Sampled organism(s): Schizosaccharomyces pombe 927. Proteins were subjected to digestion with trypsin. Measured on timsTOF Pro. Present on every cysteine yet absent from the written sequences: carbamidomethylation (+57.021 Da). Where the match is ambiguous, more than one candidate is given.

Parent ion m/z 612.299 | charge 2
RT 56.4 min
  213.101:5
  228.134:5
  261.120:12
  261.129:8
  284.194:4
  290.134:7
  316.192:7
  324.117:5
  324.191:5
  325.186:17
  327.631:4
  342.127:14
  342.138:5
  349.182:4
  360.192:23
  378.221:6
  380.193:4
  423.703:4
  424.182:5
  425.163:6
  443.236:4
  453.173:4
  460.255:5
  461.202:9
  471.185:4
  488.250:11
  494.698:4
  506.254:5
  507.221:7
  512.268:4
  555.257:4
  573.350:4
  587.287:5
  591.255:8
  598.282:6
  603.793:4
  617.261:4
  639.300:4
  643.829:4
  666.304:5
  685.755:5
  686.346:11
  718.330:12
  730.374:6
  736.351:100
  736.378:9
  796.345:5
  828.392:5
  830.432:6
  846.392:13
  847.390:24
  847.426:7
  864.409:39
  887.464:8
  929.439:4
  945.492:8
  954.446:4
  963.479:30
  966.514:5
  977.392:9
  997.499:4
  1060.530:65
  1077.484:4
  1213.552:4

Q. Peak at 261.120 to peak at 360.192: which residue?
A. Subtraction gives 99.072, which matches the residue mass of valine (V) (99.068).

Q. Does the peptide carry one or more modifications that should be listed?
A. No reportable modification.

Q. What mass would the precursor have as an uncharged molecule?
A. 1222.583 Da, from (m/z − 1.00728) × 2.

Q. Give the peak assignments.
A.
639.30	y(5)
736.35	y(6)
864.41	y(7)
963.48	y(8)
1060.53	y(9)
261.12	b(2)
360.19	b(3)
488.25	b(4)
1077.48	b(9)
846.39	y(7)-18
847.39	y(7)-17
423.70	y(7)-18^2
460.26	a(4)
603.79	prec-17^2
228.13	internal-VQ
324.12	internal-PDE-18
325.19	internal-PVQ
342.13	internal-PDE

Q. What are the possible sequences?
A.
1. YPVQPDEFTK - 99%